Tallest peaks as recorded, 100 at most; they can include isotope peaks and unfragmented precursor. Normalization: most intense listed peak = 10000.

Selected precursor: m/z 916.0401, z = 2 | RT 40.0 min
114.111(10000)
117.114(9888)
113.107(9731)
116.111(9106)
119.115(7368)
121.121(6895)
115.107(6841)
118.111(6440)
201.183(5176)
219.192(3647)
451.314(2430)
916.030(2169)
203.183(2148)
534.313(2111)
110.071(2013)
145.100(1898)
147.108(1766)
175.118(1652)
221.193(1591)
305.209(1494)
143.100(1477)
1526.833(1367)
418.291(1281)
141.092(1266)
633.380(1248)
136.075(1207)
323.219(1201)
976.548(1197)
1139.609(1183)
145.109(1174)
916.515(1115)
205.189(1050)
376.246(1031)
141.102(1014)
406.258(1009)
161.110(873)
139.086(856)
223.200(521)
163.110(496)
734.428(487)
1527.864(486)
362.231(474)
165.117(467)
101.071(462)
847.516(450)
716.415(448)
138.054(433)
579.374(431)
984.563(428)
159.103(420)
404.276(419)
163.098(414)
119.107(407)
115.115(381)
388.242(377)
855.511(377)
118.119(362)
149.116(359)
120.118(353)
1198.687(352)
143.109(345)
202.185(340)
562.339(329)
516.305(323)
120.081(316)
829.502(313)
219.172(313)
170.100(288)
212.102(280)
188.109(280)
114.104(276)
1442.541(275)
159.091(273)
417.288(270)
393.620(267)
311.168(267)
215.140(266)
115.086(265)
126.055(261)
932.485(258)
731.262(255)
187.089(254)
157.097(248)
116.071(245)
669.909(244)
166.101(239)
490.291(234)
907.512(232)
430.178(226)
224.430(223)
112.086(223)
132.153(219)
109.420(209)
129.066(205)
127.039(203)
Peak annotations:
101.071 → Q immonium
113.107 → reporter
114.104 → reporter
114.111 → reporter
115.107 → reporter
115.115 → reporter
116.111 → reporter
117.114 → reporter
118.111 → reporter
118.119 → reporter
119.107 → reporter
119.115 → reporter
120.118 → reporter
121.121 → reporter
136.075 → Y immonium
305.209 → intact tag
406.258 → b1+
451.314 → y1+
516.305 → b2-H2O+
534.313 → b2+
562.339 → y2-NH3+
579.374 → y2+
633.380 → b3+
716.415 → b4-H2O+
734.428 → b4+
829.502 → b5-H2O+
847.516 → b5+
855.511 → y4+
907.512 → precursor-NH3++
916.030 → precursor++
976.548 → b6+
984.563 → y5+
1139.609 → b7+
1198.687 → y7+
Interpretation: (itraq8)-TQVTIEYLQK(itraq8) (0.99)
PTMs: an iTRAQ 8-plex tag on the N-terminus and an iTRAQ 8-plex tag on K10 | Formula: C69[13C]14H139N19[15N]2O24 | Monoisotopic mass: 1830.0712 Da | Precursor neutral mass: 1830.066 Da | Order not fixed by the main ion series: none

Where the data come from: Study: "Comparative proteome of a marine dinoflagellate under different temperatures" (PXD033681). organism=Prorocentrum donghaiense. The sample: material: cells; medium: K medium in filtered seawater (30 psu); itraq mix: 19, 22, 25 and 28 °C, two biological replicates each. The protein sample was treated with trypsin for digestion. Fragmentation: HCD; instrument: Q Exactive.